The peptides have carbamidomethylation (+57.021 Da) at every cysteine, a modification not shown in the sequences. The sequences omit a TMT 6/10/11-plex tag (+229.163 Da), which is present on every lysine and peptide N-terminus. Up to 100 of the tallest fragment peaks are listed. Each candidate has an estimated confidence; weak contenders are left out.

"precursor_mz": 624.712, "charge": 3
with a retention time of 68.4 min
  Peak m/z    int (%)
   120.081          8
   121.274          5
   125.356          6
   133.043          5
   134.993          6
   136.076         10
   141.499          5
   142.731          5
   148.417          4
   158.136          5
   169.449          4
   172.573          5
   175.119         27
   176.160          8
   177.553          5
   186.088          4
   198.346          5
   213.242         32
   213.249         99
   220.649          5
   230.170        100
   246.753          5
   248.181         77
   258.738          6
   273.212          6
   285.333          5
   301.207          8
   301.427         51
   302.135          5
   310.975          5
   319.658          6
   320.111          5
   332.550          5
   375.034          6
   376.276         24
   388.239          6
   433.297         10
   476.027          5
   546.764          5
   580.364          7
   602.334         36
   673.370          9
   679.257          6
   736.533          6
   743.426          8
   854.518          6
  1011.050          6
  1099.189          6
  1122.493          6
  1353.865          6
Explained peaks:
  376.276 y1
  433.297 y2
  580.364 y3
  743.426 y4
  301.207 b1
  388.239 b2
  602.334 b4
  673.370 b5
  273.212 a1
  120.081 F immonium
  136.076 Y immonium
  230.170 intact tag
Possible peptides:
  ASVDAVKYFGK: confident
Modifications: only the fixed ones
Chemical formula: C79[13C]12H145N16[15N]3O22
Calculated mass: 1871.1125 Da
Intensity explained: 34%
Bond coverage: 8 of 10
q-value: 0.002
Protein match: Collagen alpha-1(VI) chain (Col6a1, Q04857)

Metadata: Organism of origin: Mus musculus. Recorded for this sample: run type: fraction series; material: hippocampus; time: 12 months of age; extract: RIPA-insoluble fraction (8 M urea, 2% SDS); tmt mix: wild type and N40K transgenic; fraction: 28. The digest was prepared with trypsin. Spectra were recorded on Q Exactive HF using HCD fragmentation.